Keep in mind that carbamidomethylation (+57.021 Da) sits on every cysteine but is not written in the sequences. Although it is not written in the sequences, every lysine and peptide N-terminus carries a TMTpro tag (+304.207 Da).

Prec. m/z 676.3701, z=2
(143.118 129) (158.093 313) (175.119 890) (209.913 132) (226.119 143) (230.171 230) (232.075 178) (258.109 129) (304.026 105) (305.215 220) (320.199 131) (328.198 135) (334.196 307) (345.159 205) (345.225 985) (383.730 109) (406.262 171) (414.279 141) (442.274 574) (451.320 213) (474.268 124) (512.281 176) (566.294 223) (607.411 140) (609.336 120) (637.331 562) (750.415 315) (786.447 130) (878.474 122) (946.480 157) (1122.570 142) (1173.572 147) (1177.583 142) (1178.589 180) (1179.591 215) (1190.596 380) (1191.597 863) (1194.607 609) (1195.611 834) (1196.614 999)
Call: TCALQEGLR 0.99
Modifications: only the fixed ones; Theoretical neutral mass: 1350.7250 Da; Error: +0.5 ppm; Intensity explained: 39%; Bond coverage: 7 of 8; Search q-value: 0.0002; Source protein: Formimidoyltransferase-cyclodeaminase (Ftcd, O88618)
Labelled peaks:
* 175.119 = y1+
* 345.225 = y3+
* 474.268 = y4+
* 786.447 = y7+
* 946.480 = y8+
* 406.262 = b1+
* 566.294 = b2+
* 637.331 = b3+
* 750.415 = b4+
* 878.474 = b5+
* 158.093 = y1-NH3+
* 328.198 = y3-NH3+
* 609.336 = a3+
* 345.159 = int CAL
* 305.215 = intact tag

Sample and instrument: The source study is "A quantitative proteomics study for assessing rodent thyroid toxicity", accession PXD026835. Species sampled: Rattus norvegicus. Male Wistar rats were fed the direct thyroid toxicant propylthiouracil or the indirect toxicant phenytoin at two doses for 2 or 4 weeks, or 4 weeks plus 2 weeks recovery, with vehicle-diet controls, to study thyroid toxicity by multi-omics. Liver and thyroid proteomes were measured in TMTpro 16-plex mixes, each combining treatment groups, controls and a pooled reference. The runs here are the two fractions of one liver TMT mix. Conditions of this sample: strain: Wistar (RjHan:WI), male; material: liver; fraction: 1. Peptides were produced with trypsin as the protease. Mass spectrometer: Q Exactive HF. Fragmentation method: HCD.